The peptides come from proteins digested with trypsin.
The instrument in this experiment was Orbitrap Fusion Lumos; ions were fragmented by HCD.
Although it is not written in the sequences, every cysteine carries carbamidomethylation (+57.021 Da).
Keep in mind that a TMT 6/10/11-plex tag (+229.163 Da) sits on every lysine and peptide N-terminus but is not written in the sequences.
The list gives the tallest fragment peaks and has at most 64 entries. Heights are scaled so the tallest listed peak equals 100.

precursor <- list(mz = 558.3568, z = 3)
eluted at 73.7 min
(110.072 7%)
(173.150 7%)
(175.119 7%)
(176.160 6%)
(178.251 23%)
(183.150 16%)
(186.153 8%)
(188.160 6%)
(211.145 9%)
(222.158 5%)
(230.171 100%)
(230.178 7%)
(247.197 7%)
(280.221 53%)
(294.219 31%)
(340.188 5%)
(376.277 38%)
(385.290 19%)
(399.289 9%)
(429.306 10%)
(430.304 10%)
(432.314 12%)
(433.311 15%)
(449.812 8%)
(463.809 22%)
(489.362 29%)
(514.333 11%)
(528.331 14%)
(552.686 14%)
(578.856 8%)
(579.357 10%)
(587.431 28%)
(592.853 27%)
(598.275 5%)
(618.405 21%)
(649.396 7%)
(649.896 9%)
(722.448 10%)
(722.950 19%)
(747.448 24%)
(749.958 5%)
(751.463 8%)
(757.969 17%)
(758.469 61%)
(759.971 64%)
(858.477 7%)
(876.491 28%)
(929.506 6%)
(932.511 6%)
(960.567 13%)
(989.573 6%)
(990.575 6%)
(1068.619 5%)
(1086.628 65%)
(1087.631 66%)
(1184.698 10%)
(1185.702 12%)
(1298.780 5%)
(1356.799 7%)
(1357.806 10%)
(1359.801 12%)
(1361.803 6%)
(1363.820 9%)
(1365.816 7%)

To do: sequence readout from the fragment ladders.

The precursor's neutral mass is 1672.049 Da, given m/z 558.3568 and charge 3+.

y series, C-terminal end first, starting from the mass of water plus a proton (19.018):
y1 376.277: +357.259 = K(+229.16)
y2 489.362: +113.085 = L/I
y3 618.405: +129.043 = E
y4 747.448: +129.043 = E
y5 876.491: +129.043 = E
y6 989.573: +113.082 = L/I
y7 1086.628: +97.055 = P
Going from the last y ion to the whole peptide (MH+): 586.43 = K(+229.16) with the terminal +229.16

b series read N-terminus first; origin at a proton (1.007):
b1 587.431: +586.424 = K(+229.16) with the terminal +229.16
b? 1184.698: +597.267 = an unread stretch
Final b -> MH+ less water: 470.35 = a gap that could be K(+229.16) + L/I

Match = KPIEEELK, mass (calc.) = 1672.038 Da. These steps cannot tell L from I.

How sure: 99%
Fragment ions:
- tag ion, 230.171
- b1^2+, 294.219
- PIE internal, 340.188
- y1, 376.277
- b3^2+, 399.289
- b4^2+, 463.809
- y2, 489.362
- b5^2+, 528.331
- b1, 587.431
- b6^2+, 592.853
- PIEEE internal, 598.275
- y3, 618.405
- b7^2+, 649.396
- b7^2+ 13C, 649.896
- y4, 747.448
- y5-18, 858.477
- y5, 876.491
- y6, 989.573
- y6 13C, 990.575
- y7-18, 1068.619
- y7, 1086.628
- y7 13C, 1087.631
- b6, 1184.698
- b6 13C, 1185.702